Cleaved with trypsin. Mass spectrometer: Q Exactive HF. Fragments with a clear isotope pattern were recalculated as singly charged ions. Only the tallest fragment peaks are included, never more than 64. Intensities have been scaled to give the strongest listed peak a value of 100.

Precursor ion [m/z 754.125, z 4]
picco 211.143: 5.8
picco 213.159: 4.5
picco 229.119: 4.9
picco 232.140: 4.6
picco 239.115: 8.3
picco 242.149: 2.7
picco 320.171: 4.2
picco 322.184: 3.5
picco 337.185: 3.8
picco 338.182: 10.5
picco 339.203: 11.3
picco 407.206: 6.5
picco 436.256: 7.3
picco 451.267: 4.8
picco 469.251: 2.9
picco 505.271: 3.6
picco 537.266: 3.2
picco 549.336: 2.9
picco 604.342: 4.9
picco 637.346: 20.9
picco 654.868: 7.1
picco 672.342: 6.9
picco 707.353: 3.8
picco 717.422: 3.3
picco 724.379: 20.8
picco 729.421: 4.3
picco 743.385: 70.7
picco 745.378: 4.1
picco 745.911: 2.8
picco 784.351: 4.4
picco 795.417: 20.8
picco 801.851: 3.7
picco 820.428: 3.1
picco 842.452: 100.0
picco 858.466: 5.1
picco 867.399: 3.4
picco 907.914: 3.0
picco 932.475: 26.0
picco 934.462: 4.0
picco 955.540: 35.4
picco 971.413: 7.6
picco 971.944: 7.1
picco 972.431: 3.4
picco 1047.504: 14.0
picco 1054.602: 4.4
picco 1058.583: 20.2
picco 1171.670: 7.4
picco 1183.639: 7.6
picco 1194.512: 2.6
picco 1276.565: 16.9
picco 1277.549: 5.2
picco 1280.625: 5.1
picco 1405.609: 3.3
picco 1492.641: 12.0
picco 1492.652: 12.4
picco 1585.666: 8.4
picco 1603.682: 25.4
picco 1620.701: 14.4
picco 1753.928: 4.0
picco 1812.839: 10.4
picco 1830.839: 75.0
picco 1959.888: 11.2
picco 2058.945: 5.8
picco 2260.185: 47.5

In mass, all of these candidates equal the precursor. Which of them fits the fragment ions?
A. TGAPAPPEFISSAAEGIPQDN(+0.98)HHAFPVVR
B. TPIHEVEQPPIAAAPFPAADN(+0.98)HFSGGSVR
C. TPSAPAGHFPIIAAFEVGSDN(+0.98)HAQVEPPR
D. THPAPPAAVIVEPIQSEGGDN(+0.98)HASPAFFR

Choice D, THPAPPAAVIVEPIQSEGGDN(+0.98)HASPAFFR. Looking at matched b and y ions, we get 0 for A, 1 for B, 1 for C and 23 for D.

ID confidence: 99%
Ion assignments: 211.143 [internal PI], 213.159 [internal VI], 229.119 [internal VE], 239.115 [b2], 242.149 [internal IQ], 322.184 [y2], 337.185 [internal APPA], 339.203 [internal PIQ], 407.206 [b4], 436.256 [internal PPAAV], 469.251 [y3], 549.336 [internal PPAAVI], 637.346 [y5], 672.342 [b7], 707.353 [y6-NH3], 724.379 [y6], 743.385 [b8], 795.417 [y7], 801.851 [y15-H2O^2+], 842.452 [b9], 867.399 [y16^2+], 932.475 [y8], 955.540 [b10], 971.944 [y18-NH3^2+], 1047.504 [y9], 1054.602 [b11], 1183.639 [b12], 1276.565 [y12], 1405.609 [y13], 1492.641 [y14], 1603.682 [y15-NH3], 1620.701 [y15], 1812.839 [y17-H2O], 1830.839 [y17], 1959.888 [y18], 2058.945 [y19]